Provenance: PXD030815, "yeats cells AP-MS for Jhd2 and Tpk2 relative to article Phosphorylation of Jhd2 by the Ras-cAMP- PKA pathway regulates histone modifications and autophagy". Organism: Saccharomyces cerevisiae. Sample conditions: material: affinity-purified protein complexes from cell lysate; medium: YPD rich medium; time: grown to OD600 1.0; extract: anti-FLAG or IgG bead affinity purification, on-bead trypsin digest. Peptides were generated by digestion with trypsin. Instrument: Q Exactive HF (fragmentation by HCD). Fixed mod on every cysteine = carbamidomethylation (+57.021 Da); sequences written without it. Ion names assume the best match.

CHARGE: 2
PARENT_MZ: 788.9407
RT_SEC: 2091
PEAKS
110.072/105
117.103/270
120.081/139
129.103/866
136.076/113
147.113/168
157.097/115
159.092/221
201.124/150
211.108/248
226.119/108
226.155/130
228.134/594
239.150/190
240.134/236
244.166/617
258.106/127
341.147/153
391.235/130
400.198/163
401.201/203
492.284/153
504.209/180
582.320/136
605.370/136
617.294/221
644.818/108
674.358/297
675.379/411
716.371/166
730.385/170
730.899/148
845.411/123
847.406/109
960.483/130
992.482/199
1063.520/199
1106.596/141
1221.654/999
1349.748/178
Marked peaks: 120.081 -> F immonium, 129.103 -> y1-H2O+, 136.076 -> Y immonium, 147.113 -> y1+, 211.108 -> b2-NH3+, 226.155 -> y2-H2O+, 228.134 -> b2+, 244.166 -> y2+, 341.147 -> PNE internal, 391.235 -> y3+, 492.284 -> y4+, 504.209 -> PNEY internal, 605.370 -> y5+, 617.294 -> PNEYI internal, 675.379 -> y11++, 730.899 -> y12-NH3++, 1106.596 -> y9-H2O+, 1221.654 -> y10+, 1349.748 -> y11+
Call: VQKPNEYIITFPK - firm
Modified residues: none
Elemental formula: C75H117N17O20
Calculated monoisotopic mass: 1575.8661 Da
Mass error: +0.5 ppm
Bond coverage: 7 of 12
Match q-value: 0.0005
Protein: Histone demethylase JHD2 (JHD2, P47156)
Cleavage: one end was not made by the enzyme
Stretches of unproven order: V1-Q2, P4-I8